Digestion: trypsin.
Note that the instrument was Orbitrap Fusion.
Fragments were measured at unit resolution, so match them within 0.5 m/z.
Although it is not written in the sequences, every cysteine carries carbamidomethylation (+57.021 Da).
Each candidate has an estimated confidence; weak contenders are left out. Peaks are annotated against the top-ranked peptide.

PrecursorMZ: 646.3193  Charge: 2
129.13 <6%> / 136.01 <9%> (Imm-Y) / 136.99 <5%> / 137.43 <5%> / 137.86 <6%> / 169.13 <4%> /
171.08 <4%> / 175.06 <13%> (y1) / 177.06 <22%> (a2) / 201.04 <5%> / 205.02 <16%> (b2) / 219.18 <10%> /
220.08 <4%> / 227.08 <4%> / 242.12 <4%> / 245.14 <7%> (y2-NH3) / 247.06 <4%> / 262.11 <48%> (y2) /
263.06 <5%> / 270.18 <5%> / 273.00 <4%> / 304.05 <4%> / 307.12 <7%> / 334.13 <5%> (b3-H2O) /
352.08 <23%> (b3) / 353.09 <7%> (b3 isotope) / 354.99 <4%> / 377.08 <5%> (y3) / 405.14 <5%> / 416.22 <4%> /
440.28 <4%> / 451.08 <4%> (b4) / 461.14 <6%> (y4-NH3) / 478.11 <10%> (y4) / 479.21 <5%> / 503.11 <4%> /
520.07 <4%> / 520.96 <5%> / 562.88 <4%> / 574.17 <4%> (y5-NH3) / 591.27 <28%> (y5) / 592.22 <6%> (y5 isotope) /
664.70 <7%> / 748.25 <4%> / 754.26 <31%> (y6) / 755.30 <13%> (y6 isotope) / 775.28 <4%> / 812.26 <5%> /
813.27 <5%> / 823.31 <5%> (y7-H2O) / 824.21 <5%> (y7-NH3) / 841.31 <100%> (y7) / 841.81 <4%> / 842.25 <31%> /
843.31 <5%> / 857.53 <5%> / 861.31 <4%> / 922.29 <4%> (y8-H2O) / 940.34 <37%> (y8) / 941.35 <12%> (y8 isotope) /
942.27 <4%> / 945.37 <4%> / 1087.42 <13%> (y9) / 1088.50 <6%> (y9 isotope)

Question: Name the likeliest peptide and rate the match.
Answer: GFFVSYLTDSR (99%)